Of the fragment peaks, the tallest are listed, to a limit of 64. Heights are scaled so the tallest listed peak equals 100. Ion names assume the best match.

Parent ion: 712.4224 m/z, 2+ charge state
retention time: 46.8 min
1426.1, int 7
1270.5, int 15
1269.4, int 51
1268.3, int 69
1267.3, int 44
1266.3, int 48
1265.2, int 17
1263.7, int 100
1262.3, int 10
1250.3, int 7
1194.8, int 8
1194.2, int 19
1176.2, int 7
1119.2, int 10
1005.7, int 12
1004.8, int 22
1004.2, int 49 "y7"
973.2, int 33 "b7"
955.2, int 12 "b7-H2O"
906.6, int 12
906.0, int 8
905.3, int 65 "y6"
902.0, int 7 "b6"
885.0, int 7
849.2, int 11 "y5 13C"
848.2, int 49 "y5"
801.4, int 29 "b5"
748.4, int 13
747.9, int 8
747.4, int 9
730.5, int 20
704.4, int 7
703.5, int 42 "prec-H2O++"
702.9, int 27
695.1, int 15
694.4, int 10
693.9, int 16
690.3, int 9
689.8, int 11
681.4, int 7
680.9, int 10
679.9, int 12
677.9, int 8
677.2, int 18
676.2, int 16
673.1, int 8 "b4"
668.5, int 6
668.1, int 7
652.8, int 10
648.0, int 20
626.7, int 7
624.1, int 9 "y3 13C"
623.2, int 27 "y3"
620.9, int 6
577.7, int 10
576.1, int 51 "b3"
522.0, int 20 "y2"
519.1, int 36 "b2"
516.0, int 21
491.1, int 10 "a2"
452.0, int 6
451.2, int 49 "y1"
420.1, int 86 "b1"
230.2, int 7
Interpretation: [TMTpro]-DVGPQTAK[TMTpro]
ID confidence: 0.99
PTMs: a TMTpro tag on the N-terminus and a TMTpro tag on K8; Elemental formula: C50[13C]14H108N12[15N]4O19; Calculated monoisotopic mass: 1422.8328 Da; Precursor error: -1.8 ppm; Intensity explained: 43%; Bond coverage: 7 of 7; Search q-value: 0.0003; Precursor neutral mass: 1422.830 Da; Order taken from the database: none

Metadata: The origin of the sample is Bacillus phage SPO1. Experimental condition: material: phage-infected cell lysate; extract: soluble protein after heat treatment (PISA); multiplexed conditions: buffer control, 3′3′-cGAMP 200 µM, 3′3′-cGG 200 µM; heat gradient 48–58 °C. Digestion enzyme: trypsin. Acquisition details: instrument Orbitrap Eclipse, fragmentation CID. Low-resolution MS/MS; allow 0.5 m/z on fragment masses.